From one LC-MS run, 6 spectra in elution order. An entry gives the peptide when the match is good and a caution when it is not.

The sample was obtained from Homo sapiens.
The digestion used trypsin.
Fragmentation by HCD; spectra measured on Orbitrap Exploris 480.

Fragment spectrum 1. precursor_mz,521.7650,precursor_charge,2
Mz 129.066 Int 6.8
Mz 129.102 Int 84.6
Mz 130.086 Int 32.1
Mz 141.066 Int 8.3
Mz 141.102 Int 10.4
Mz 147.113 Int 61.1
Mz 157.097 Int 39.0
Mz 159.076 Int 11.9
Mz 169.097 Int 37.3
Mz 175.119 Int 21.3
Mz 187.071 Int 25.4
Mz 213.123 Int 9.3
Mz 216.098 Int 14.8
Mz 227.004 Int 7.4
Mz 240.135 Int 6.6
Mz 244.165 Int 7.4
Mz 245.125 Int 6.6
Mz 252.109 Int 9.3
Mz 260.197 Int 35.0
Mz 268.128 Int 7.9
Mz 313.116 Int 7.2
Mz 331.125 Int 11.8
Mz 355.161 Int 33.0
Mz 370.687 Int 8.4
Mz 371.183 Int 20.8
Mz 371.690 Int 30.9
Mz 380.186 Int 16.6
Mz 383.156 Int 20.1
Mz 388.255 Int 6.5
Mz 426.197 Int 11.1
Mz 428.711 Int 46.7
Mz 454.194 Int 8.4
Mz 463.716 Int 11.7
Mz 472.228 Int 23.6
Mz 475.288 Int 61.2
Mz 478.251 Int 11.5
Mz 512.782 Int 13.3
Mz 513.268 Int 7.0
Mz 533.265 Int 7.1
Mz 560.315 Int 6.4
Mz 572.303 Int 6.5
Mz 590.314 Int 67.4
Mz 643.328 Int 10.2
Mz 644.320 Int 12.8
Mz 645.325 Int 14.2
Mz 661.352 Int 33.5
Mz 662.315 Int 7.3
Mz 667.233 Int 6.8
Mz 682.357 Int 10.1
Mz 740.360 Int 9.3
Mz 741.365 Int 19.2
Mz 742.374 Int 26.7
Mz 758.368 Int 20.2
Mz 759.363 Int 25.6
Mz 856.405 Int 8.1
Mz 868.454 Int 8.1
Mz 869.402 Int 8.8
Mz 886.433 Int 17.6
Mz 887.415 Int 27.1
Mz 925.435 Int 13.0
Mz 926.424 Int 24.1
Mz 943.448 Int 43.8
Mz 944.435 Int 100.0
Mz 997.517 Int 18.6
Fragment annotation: 147.113 = y1; 260.197 = y2; 388.255 = y3; 475.288 = y4; 590.314 = y5; 661.352 = y6; 886.433 = y8; 943.448 = y9; 472.228 = y9^2; 157.097 = b2; 268.128 = b3; 130.086 = y1-17; 572.303 = y5-18; 644.320 = y6-17; 758.368 = y7-17; 869.402 = y8-17; 925.435 = y9-18; 926.424 = y9-17; 463.716 = y9-17^2; 129.102 = a2; 240.135 = a3; 159.076 = internal AD-28; 187.071 = internal AD; 216.098 = internal SQ; 313.116 = internal DSQ-18; 331.125 = internal DSQ
Proposed peptides: {"VGE(-h2o)NADSQIK": "highly likely"}
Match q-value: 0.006; Precursor neutral mass: 1041.515 Da; Residues whose order the peaks leave open: none

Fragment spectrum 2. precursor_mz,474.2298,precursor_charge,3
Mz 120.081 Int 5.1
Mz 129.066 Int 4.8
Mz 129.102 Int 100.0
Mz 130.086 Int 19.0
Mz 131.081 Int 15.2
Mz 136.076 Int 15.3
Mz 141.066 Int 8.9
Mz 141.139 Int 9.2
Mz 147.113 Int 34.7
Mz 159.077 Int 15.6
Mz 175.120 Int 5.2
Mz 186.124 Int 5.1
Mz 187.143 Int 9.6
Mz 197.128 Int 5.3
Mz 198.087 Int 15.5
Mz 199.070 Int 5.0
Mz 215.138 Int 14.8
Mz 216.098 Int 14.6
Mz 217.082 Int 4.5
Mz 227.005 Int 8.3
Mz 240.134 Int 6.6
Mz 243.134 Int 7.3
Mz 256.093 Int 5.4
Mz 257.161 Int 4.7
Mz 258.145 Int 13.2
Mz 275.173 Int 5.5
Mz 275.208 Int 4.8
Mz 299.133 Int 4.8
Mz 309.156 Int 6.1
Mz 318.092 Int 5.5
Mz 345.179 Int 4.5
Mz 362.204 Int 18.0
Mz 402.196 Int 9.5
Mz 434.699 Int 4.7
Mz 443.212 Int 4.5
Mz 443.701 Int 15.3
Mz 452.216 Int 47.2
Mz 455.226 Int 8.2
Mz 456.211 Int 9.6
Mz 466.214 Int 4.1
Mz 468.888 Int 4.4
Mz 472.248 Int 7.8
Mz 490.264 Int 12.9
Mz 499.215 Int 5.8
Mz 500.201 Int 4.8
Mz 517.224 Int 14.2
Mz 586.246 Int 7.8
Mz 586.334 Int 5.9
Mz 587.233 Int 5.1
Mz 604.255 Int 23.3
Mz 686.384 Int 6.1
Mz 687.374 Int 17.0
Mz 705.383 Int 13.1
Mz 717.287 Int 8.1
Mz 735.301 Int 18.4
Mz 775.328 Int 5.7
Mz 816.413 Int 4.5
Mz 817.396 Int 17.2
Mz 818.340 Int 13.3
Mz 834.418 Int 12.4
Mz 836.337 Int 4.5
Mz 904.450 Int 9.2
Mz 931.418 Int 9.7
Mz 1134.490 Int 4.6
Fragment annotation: 147.113 = y1; 275.173 = y2; 362.204 = y3; 490.264 = y4; 686.384 = y6; 904.450 = y8; 1134.490 = y10; 186.124 = b2; 402.196 = b4; 517.224 = b5; 604.255 = b6; 735.301 = b7; 818.340 = b8; 931.418 = b9; 466.214 = b9^2; 129.102 = y1-18; 130.086 = y1-17; 257.161 = y2-18; 258.145 = y2-17; 345.179 = y3-17; 472.248 = y4-18; 499.215 = b5-18; 500.201 = b5-17; 586.246 = b6-18; 587.233 = b6-17; 717.287 = b7-18; 318.092 = internal DDS
Proposed peptides: {"KGTDDSMT(-h2o)LQSQK": "highly likely"}
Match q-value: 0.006; Precursor neutral mass: 1419.668 Da; Residues whose order the peaks leave open: K1-G2

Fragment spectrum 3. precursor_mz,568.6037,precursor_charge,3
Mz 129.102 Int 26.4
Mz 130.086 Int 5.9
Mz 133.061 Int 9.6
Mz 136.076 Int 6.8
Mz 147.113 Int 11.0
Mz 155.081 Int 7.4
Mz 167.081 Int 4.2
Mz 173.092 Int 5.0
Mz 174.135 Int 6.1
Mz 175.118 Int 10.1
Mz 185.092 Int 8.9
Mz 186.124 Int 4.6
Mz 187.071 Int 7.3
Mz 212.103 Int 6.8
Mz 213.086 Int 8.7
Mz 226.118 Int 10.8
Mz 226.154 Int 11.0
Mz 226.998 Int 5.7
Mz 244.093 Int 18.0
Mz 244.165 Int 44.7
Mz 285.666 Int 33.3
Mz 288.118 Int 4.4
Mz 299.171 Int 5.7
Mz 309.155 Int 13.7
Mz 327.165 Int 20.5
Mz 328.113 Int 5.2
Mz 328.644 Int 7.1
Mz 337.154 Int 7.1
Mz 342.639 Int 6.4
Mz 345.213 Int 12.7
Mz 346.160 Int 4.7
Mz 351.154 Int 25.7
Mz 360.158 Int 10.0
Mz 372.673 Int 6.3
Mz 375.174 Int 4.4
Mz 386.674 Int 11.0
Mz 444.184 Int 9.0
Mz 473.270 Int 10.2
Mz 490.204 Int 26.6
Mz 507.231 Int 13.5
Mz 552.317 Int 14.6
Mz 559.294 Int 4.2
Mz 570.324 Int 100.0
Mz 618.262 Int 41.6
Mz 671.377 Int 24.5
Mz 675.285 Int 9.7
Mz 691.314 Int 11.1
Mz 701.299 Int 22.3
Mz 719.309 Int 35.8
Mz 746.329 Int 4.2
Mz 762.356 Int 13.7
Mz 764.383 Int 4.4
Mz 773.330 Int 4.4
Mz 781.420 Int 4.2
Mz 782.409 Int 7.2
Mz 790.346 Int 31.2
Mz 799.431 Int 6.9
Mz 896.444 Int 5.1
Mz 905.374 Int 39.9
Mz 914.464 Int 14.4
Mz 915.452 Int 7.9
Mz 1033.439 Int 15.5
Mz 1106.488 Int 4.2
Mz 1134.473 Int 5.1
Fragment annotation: 147.113 = y1; 244.165 = y2; 345.213 = y3; 473.270 = y5; 570.324 = y6; 285.666 = y6^2; 671.377 = y7; 799.431 = y8; 914.464 = y9; 375.174 = b2; 490.204 = b3; 618.262 = b4; 719.309 = b5; 360.158 = b5^2; 790.346 = b6; 905.374 = b7; 1033.439 = b8; 1134.473 = b9; 129.102 = y1-18; 130.086 = y1-17; 226.154 = y2-18; 552.317 = y6-18; 781.420 = y8-18; 782.409 = y8-17; 896.444 = y9-18; 701.299 = b5-18; 351.154 = b5-18^2; 386.674 = b6-18^2; 444.184 = b7-18^2; 691.314 = a5; 762.356 = a6; 1106.488 = a9; 155.081 = internal PG; 173.092 = internal TA; 187.071 = internal AD; 226.118 = internal PGA; 244.093 = internal DQ; 288.118 = internal TAD; 309.155 = internal QTP-18; 327.165 = internal QTP
Proposed peptides: {"RW(diox)DQTADQTPGATPK": "highly likely"}
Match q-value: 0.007; Precursor neutral mass: 1702.789 Da; Residues whose order the peaks leave open: R1-W2, G11-A12

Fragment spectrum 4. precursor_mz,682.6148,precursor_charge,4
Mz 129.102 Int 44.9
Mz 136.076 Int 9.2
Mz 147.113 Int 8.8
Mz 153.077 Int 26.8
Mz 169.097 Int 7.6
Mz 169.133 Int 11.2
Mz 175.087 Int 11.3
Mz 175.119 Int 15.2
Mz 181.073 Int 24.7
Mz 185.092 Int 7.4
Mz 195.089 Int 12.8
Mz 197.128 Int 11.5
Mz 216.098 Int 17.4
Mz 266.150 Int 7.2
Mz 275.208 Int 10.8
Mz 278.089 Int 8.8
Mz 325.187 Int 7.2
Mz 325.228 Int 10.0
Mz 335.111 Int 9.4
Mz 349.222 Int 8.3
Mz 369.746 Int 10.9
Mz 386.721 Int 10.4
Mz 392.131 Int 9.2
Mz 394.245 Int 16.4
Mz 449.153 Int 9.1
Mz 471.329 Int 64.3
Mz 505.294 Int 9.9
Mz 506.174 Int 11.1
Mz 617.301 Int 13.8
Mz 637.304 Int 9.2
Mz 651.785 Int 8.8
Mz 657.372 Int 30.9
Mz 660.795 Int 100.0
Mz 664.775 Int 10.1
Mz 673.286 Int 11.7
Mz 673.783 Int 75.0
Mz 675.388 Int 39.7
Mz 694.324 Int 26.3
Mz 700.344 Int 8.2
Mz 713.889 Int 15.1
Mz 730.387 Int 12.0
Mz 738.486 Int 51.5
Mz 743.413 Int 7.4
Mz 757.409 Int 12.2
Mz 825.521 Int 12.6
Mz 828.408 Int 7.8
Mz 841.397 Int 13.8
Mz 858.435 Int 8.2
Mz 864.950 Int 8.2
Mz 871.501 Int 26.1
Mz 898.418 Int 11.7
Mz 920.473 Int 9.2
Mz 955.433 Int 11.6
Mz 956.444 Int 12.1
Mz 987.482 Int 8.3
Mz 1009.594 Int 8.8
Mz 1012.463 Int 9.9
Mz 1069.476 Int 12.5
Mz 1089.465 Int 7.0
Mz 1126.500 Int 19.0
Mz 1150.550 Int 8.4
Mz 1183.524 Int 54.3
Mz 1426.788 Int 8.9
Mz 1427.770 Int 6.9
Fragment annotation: 147.113 = y1; 275.208 = y2; 471.329 = y4; 738.486 = y7; 369.746 = y7^2; 825.521 = y8; 713.889 = y13^2; 757.409 = y14^2; 864.950 = y16^2; 394.245 = b4; 675.388 = b7; 386.721 = b8^2; 871.501 = b9; 129.102 = y1-18; 505.294 = y9-18^2; 920.473 = y17-17^2; 657.372 = b7-18; 266.150 = internal PPA; 325.187 = internal PVQ
Proposed peptides: {"KPPAPPSPVQSQSPSTNW(ox)SPAVPVKK": "more likely than not"}
Precursor neutral mass: 2726.430 Da

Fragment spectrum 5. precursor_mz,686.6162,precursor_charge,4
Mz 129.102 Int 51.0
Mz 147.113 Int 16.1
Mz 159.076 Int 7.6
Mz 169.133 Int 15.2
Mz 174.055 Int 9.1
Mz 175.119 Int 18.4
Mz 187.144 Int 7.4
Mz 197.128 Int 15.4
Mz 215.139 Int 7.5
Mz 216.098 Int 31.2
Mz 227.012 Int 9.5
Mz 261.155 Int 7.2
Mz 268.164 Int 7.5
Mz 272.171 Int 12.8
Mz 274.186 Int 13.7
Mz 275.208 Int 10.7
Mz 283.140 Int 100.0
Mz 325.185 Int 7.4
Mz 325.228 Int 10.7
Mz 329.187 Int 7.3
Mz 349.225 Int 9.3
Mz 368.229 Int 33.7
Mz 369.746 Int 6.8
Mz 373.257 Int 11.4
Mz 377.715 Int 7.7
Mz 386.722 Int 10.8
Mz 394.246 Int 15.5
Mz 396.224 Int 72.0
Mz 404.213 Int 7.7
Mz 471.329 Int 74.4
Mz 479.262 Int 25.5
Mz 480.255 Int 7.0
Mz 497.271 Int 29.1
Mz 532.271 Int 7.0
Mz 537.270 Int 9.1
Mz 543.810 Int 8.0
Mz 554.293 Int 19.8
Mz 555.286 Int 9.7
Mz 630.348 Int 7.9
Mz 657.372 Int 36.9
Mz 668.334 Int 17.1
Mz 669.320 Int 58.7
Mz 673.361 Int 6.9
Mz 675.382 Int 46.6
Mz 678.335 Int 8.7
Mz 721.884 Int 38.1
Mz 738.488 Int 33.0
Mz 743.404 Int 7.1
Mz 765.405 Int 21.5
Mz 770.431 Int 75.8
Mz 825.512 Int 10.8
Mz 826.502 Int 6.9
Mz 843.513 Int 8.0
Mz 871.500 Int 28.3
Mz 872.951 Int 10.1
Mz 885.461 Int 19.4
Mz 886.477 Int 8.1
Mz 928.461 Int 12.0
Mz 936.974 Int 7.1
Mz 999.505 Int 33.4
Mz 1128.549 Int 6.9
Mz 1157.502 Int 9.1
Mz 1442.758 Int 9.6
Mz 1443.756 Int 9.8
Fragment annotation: 147.113 = y1; 275.208 = y2; 471.329 = y4; 738.488 = y7; 369.746 = y7^2; 825.512 = y8; 673.361 = y12^2; 1442.758 = y13; 721.884 = y13^2; 765.405 = y14^2; 872.951 = y16^2; 936.974 = y17^2; 394.246 = b4; 675.382 = b7; 386.722 = b8^2; 871.500 = b9; 129.102 = y1-18; 928.461 = y17-17^2; 657.372 = b7-18; 329.187 = b7-18^2; 377.715 = b8-18^2; 1128.549 = b22-17^2; 843.513 = a9; 268.164 = internal PAV; 325.185 = internal PVQ; 1443.756 = y13+i
Proposed peptides: {"KPPAPPSPVQSQSPSTNW(diox)SPAVPVKK": "highly likely"}
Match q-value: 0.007; Precursor neutral mass: 2742.436 Da; Residues whose order the peaks leave open: K1-A4, P5-S7, S11-Q12, S15-W18, P20-V22, P23-V24

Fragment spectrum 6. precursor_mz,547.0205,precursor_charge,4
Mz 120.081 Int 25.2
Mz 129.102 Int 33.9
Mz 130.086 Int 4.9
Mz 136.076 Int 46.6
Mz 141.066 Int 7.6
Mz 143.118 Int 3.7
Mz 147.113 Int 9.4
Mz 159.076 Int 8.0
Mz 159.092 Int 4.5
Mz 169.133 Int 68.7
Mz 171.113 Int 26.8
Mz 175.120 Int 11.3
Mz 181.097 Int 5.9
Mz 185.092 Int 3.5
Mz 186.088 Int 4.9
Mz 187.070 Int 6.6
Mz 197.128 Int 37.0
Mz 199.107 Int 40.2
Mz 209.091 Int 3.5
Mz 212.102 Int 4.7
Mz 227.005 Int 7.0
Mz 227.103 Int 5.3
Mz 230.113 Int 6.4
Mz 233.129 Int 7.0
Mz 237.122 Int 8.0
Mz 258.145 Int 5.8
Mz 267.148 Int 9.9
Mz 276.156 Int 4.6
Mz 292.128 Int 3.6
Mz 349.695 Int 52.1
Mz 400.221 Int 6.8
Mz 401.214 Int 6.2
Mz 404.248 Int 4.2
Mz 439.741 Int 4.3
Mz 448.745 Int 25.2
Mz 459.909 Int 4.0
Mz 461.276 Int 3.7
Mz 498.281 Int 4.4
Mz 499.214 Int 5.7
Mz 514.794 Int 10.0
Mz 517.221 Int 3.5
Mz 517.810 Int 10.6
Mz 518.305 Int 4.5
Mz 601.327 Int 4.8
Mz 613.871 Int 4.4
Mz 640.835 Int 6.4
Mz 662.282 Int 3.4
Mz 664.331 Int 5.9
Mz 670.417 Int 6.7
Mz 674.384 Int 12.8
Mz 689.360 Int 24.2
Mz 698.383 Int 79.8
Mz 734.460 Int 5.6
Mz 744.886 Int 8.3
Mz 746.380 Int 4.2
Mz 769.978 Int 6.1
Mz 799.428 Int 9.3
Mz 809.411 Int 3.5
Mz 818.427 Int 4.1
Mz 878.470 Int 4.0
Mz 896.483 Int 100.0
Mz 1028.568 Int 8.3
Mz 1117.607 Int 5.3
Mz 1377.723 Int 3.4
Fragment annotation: 147.113 = y1; 276.156 = y2; 404.248 = y3; 818.427 = y6; 1117.607 = y8; 640.835 = y9^2; 1377.723 = y10; 689.360 = y10^2; 459.909 = y10^3; 187.070 = b2; 517.221 = b5; 129.102 = y1-18; 130.086 = y1-17; 258.145 = y2-18; 401.214 = y6-17^2; 744.886 = y11-17^2; 499.214 = b5-18; 662.282 = b6-18; 159.076 = a2; 136.076 = imm. Y; 159.092 = imm. W
Proposed peptides: {"ADTQTYQPYNK(cam)DWIKEK": "more likely than not"}
Precursor neutral mass: 2184.053 Da